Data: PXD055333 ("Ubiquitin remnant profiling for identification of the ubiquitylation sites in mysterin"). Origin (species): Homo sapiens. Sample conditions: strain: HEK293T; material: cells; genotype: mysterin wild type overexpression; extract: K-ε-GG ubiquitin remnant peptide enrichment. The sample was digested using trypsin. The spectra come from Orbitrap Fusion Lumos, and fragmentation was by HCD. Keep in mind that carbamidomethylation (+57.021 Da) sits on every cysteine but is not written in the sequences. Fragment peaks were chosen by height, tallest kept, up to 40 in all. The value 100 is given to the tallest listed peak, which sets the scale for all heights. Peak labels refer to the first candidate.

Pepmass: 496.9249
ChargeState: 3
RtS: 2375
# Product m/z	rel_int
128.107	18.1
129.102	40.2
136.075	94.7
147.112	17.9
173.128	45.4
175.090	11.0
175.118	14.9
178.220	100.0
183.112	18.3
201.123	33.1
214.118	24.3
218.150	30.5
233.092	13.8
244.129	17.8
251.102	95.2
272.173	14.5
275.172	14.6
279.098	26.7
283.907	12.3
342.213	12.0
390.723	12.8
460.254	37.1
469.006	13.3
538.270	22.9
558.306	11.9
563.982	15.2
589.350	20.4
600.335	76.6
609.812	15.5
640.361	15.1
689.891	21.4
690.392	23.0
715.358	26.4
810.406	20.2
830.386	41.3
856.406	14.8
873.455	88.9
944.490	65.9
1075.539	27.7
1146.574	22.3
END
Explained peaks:
ion	m/z
y1	175.118
y2	272.173
y4	460.254
y7	873.455
y8	944.490
y9	1075.539
y9 2+	538.270
y10	1146.574
b2	201.123
b2-H2O	183.112
a2	173.128
AAA internal	214.118
TAA internal	244.129
What it could be:
* VTAAAMAGNK(+114.04)STPR	high, 99%
Calculated mass: 1487.7515 Da
Precursor error: +0.9 ppm
Organism: Homo sapiens
Observed mass: 1487.753 Da
Residues the ladder does not order: V1-T2, G8-K10, S11-T12